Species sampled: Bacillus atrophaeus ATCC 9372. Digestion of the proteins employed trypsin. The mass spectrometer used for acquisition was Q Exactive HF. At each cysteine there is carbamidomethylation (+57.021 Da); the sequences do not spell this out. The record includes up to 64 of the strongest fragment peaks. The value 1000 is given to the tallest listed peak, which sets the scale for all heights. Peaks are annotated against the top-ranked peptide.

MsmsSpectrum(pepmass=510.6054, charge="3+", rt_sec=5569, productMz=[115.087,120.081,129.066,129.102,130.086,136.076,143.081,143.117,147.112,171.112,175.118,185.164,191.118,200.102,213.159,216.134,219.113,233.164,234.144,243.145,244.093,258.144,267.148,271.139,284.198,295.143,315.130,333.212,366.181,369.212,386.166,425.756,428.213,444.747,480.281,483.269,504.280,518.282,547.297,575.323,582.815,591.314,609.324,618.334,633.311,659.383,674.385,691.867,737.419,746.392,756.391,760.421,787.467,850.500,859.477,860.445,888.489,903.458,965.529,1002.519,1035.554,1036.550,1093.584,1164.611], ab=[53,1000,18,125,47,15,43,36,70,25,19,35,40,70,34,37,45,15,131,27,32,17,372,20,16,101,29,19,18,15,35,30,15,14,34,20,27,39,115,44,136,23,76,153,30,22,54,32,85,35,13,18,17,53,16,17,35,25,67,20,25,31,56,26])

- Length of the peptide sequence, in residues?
  A total of 14 residues.

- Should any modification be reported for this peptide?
  No, nothing to report.

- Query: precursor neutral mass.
  Evaluating 3 × (m/z − 1.00728) gives 1528.794 Da.

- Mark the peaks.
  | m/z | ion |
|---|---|
| 147.112 | y1 +K |
| 234.144 | y2 +S |
| 333.212 | y3 +V |
| 480.281 | y4 +F |
| 609.324 | y5 +E |
| 737.419 | y6 +K |
| 369.212 | y6^2 |
| 850.500 | y7 +I |
| 425.756 | y7^2 |
| 965.529 | y8 +D |
| 483.269 | y8^2 |
| 1093.584 | y10 +GA |
| 547.297 | y10^2 |
| 582.815 | y11^2 +A |
| 618.334 | y12^2 +A |
| 691.867 | y13^2 +F |
| 295.143 | b2 +FF |
| 366.181 | b3 +A |
| 129.102 | y1-18 |
| 130.086 | y1-17 |
| 216.134 | y2-18 |
| 591.314 | y5-18 |
| 267.148 | a2 |
| 115.087 | int(AA-28) |
| 129.066 | int(AG) |
| 143.081 | int(AA) |
| 191.118 | int(FA-28) |
| 200.102 | int(AAG) |
| 219.113 | int(FA) |
| 244.093 | int(GAD) |
| 258.144 | int(KE) |
| 271.139 | int(AAGA) |
| 315.130 | int(AGAD) |
| 504.280 | int(KEFV) |
| 120.081 | F immonium |

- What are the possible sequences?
  FFAAGADIKEFVSK
Probability: 99%

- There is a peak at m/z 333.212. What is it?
  The peak at m/z 333.212 comes from y3, that is, the last 3 residues (VSK), charge 1+.

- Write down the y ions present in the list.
  y1, y2, y3, y4, y5, y6, y7, y8, y10, y11, y12 and y13.

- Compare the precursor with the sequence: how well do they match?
  The computed m/z is 510.6048; the error is therefore +1.2 ppm.